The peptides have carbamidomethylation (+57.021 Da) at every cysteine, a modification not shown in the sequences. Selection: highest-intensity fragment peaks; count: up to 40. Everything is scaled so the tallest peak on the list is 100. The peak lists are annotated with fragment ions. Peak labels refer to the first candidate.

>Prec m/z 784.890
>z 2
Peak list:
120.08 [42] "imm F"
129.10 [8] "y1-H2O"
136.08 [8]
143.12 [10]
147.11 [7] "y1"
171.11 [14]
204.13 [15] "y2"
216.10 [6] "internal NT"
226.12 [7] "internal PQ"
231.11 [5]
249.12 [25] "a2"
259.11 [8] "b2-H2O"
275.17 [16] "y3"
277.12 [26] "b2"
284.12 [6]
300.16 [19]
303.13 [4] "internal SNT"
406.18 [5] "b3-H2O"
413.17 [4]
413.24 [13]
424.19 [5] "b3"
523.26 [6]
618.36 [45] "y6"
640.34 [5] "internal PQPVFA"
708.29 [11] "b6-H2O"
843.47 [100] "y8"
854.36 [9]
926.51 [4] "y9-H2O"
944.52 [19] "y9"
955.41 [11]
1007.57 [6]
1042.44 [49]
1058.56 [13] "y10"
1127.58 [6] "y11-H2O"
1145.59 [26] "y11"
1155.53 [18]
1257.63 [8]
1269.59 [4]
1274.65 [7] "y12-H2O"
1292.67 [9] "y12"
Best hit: EFFSNTPQPVFAGK - confident
Modifications: none
Formula: C74H105N17O21
Theoretical neutral mass: 1567.7671 Da
Neutral mass: 1567.765 Da

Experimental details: Source species: Nicotiana benthamiana. Conditions of this sample: material: leaf nuclear fractions and isolated Cajal bodies; extract: fluorescence-activated sorted nuclei and particles, crosslink reversed; method: label-free, Orbitrap Exploris 480, top20 HCD; pooled peak list. The proteins had been digested by trypsin. The peak lists were processed by MaxQuant, which moves fragments of known charge to their 1+ m/z.